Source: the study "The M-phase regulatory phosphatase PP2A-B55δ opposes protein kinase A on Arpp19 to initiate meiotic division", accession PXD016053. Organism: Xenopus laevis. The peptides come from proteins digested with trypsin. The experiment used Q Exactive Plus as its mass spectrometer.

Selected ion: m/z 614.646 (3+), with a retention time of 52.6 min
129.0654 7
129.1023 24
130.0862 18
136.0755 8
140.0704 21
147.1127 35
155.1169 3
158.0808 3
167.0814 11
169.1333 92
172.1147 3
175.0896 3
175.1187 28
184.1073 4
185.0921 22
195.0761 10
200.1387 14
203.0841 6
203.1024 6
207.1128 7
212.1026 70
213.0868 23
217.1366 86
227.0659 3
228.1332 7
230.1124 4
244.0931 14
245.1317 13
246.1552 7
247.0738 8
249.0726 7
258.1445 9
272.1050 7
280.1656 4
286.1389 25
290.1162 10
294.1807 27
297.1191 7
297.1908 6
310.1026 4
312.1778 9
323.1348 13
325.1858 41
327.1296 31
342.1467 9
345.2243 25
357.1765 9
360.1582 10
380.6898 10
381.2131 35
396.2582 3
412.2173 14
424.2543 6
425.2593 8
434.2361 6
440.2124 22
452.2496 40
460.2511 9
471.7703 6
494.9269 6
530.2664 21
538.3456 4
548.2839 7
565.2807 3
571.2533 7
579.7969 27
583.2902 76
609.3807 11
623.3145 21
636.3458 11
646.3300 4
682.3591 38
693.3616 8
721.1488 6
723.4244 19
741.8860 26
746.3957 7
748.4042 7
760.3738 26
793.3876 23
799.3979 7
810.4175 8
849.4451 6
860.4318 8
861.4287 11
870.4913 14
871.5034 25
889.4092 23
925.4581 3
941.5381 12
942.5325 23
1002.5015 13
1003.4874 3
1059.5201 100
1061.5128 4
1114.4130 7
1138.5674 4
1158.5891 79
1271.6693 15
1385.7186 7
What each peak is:
ion	m/z
y1	175.1187
y2	246.1552
y3	345.2243
y4	460.2511
y5	623.3145
y6	760.3738
y6(2+)	380.6898
y7	889.4092
y8	1002.5015
y9	1059.5201
y9(2+)	530.2664
y10	1158.5891
y10(2+)	579.7969
y11	1271.6693
y11(2+)	636.3458
y12	1385.7186
y12(2+)	693.3616
y13(2+)	741.8860
y13(3+)	494.9269
y14(2+)	799.3979
b2	245.1317
b3	360.1582
b5	571.2533
b3-18	342.1467
a2	217.1366
internal-PNI	325.1858
internal-DPN	327.1296
internal-PNIV	424.2543
internal-DPNI	440.2124
Y immonium	136.0755
Best candidate: IMDPNIVGLEHYDVAR
Probability: 99%
Chemical formula: C81H128N22O25S | Backbone bonds with an ion: 14 of 15 | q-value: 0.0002 | Precursor neutral mass: 1840.916 Da | Order not fixed by the main ion series: I1-M2
Another precursor seems to contribute: DGLAFNALIHR [z=2] - b3 286.1389, y2 312.1778, b4 357.1765, y3 425.2593, y4 538.3456, y5 609.3807, y6 723.4244, y7 870.4913